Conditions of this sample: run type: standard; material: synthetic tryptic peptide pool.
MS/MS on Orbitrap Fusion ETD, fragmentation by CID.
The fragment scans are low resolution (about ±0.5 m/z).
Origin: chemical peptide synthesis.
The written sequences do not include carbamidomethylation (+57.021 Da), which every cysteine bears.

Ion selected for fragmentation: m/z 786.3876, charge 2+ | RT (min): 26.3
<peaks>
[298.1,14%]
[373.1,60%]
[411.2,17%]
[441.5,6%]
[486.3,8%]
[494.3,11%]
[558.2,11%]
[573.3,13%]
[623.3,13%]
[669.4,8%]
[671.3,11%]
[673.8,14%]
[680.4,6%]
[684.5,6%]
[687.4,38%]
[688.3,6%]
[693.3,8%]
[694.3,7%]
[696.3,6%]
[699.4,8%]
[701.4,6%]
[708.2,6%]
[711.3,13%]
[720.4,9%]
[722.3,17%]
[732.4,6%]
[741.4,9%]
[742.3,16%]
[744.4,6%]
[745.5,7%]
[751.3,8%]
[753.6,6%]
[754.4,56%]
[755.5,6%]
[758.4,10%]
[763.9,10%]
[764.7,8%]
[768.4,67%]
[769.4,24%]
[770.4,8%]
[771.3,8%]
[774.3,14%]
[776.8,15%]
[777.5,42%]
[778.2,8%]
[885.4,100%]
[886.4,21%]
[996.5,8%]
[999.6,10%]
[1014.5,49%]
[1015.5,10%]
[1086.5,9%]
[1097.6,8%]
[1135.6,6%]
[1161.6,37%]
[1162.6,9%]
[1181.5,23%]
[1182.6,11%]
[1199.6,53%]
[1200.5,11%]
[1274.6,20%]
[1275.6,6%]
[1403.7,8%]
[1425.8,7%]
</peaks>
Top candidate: PAELM[Oxidation]EPSQSLPEK
Match probability: 99%
Monoisotopic mass: 1570.7549 Da | Intensity explained: 58% | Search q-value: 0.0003 | Residues whose order the peaks leave open: P1-A2, P7-S8, P12-E13
Peak labels:
  298.1 b3
  373.1 y3
  411.2 b4
  486.3 y4
  558.2 b5
  573.3 y5
  669.4 b6-H2O
  687.4 b6
  688.3 b6+i
  693.3 y12-H2O²⁺
  701.4 y6
  771.3 y7-NH3
  777.5 precursor-H2O²⁺
  885.4 y8
  886.4 y8+i
  996.5 y9-H2O
  999.6 b9
  1014.5 y9
  1015.5 y9+i
  1086.5 b10
  1161.6 y10
  1162.6 y10+i
  1181.5 b11-H2O
  1199.6 b11
  1200.5 b11+i
  1274.6 y11
  1275.6 y11+i
  1403.7 y12
  1425.8 b13